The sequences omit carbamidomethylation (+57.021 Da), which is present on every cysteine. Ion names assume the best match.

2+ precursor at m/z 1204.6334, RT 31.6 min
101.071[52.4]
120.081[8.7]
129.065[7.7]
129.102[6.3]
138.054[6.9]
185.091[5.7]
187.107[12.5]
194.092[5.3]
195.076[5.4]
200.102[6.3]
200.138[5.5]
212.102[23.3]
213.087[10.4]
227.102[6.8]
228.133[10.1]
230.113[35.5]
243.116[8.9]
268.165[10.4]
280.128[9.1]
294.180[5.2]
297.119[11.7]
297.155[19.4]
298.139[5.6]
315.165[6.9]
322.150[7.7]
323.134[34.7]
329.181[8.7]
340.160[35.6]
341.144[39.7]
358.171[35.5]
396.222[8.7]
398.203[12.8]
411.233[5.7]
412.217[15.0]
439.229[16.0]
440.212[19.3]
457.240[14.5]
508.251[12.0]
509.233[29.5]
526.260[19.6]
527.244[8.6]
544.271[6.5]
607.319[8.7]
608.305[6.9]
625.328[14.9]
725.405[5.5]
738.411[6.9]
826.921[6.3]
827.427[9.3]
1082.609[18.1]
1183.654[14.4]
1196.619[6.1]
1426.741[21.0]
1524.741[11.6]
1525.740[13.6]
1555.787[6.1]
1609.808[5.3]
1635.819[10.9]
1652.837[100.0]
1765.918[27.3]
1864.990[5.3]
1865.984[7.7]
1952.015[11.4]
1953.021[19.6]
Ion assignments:
| m/z | ion |
|---|---|
| 294.180 | y2 |
| 725.405 | y5 |
| 1082.609 | y8 |
| 1183.654 | y9 |
| 1426.741 | y12 |
| 1555.787 | y13 |
| 1652.837 | y14 |
| 826.921 | y14(2+) |
| 1765.918 | y15 |
| 1864.990 | y16 |
| 1952.015 | y17 |
| 230.113 | b2 |
| 358.171 | b3 |
| 457.240 | b4 |
| 544.271 | b5 |
| 129.102 | y1-H2O |
| 1635.819 | y14-NH3 |
| 212.102 | b2-H2O |
| 213.087 | b2-NH3 |
| 340.160 | b3-H2O |
| 341.144 | b3-NH3 |
| 439.229 | b4-H2O |
| 440.212 | b4-NH3 |
| 526.260 | b5-H2O |
| 527.244 | b5-NH3 |
| 625.328 | b6-H2O |
| 738.411 | b7-H2O |
| 101.071 | a1 |
| 187.107 | int. VS |
| 200.138 | int. QV-CO |
| 227.102 | int. PE |
| 228.133 | int. QV |
| 297.155 | int. QVS-H2O |
| 315.165 | int. QVS |
| 329.181 | int. TQV |
| 120.081 | immonium F |
| 827.427 | y14(2+) isotope |
| 1865.984 | y16 isotope |
| 1953.021 | y17 isotope |
Top hit: QTQVSVLPEGGETPLFRQFFK
ID confidence: 99%
Other possibilities: none
Mods: none; Calculated mass: 2407.2536 Da; Explained intensity: 73%; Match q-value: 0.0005; Species: Equus caballus; Stretches of unproven order: Q1-T2, G10-E12, P14-F16, R17-F19, F20-K21

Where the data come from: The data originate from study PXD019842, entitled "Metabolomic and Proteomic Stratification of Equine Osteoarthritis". Sample source (organism): Equus caballus. The sample: material: synovial fluid; extract: ProteoMiner depleted. Proteins were digested with trypsin. Acquisition was done on Q Exactive.